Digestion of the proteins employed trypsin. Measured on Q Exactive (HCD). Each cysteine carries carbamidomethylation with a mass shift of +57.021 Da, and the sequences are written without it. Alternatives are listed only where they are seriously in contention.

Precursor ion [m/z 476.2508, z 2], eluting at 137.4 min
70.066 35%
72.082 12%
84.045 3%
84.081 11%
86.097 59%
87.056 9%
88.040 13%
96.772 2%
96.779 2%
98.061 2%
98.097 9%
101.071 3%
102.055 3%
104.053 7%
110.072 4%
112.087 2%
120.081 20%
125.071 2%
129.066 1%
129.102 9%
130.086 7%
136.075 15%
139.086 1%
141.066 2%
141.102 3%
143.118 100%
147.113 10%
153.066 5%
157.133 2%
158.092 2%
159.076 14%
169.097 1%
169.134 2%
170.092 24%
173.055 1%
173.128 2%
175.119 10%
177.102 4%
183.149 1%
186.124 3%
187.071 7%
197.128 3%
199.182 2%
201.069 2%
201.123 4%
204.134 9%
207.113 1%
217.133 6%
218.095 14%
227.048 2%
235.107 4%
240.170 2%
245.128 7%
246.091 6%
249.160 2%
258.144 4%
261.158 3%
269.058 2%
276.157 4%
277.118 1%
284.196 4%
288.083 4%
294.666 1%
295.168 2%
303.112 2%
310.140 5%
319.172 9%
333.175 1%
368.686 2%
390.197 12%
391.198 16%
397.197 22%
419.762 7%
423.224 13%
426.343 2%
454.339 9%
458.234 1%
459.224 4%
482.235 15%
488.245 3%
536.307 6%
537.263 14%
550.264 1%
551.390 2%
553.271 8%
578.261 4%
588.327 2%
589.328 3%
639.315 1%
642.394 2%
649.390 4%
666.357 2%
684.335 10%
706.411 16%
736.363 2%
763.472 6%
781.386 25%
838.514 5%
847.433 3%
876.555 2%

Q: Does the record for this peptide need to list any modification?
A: None to report.

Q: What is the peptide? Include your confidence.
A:
1) NMGLIFEK - near certain, 99%

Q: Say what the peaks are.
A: 86.097 is immonium L/I, 120.081 is immonium F, 706.411 is y6, 218.095 is a2, 423.224 is y3, 84.081 is immonium K-NH3, 147.113 is y1, 129.102 is y1-H2O, 87.056 is a1, 104.053 is immonium M, 130.086 is y1-NH3, 536.307 is y4, 246.091 is b2, 649.390 is y5, 284.196 is internal GLI, 258.144 is y2-H2O, 276.157 is y2, 84.045 is immonium E-H2O, 102.055 is immonium E, 303.112 is b3
Likely interfering peptide: KLVIPPDLAYGSR, charge 3, m/z 476.94; its peaks: 175.119 is y1, 319.172 is y3, 454.339 is b4, 482.235 is y4, 551.390 is b5, 553.271 is y5, 666.357 is y6, 763.472 is b7, 781.386 is y7, 876.555 is b8